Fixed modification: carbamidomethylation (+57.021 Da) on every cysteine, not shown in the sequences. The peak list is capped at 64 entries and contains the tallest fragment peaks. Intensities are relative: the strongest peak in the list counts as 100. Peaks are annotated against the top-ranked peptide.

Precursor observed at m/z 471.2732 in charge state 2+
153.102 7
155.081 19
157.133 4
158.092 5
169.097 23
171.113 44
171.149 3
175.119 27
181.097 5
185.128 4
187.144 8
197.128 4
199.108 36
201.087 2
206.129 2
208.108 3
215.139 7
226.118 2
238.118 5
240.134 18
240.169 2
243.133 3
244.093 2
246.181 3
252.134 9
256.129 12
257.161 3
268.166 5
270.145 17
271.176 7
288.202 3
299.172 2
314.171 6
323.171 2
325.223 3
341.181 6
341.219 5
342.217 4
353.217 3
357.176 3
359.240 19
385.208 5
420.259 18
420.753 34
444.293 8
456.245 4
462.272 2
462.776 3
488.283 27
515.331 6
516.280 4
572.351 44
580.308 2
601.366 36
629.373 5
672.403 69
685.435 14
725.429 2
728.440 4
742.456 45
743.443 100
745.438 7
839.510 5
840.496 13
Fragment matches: {"157.133": "int AL-CO", "158.092": "y1-NH3", "169.097": "int PA", "171.113": "a2", "175.119": "y1", "181.097": "b2-H2O", "185.128": "int AL", "199.108": "b2", "201.087": "int EA", "215.139": "int LE-CO", "240.134": "int PAA", "243.133": "int LE", "252.134": "b3-H2O", "270.145": "b3", "271.176": "y2-NH3", "288.202": "y2", "314.171": "int ALE", "323.171": "b4-H2O", "341.181": "b4", "342.217": "y3-NH3", "353.217": "int PAAL", "359.240": "y3", "385.208": "int AALE", "420.753": "y8++", "462.272": "precursor-H2O++", "488.283": "y4", "601.366": "y5", "672.403": "y6", "725.429": "y7-H2O", "743.443": "y7", "840.496": "y8"}
Possible peptides:
* TPAALEAIR (confidence 99%)
Intensity explained: 67%
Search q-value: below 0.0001
From protein: 2-dehydro-3-deoxy-phosphogluconate aldolase (eda-1, Q5LP21)
Protein's organism: Ruegeria pomeroyi
Measured neutral mass: 940.532 Da
Residues whose order the peaks leave open: none
Likely co-fragmented peptide: TPGLGAGIVR, charge 2, m/z 470.78; its peaks: b3 256.129, y4 444.293, y5 515.331, y6 572.351, y7 685.435, y8 742.456, y9 839.510

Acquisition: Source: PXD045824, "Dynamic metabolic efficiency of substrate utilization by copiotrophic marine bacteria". Organisms in this study: Alteromonas macleodii and Ruegeria pomeroyi DSS-3. Sample conditions: strain: DSS-3; material: cells; medium: glucose + acetate. Peptides were produced with trypsin as the protease. Acquisition was done on Orbitrap Fusion.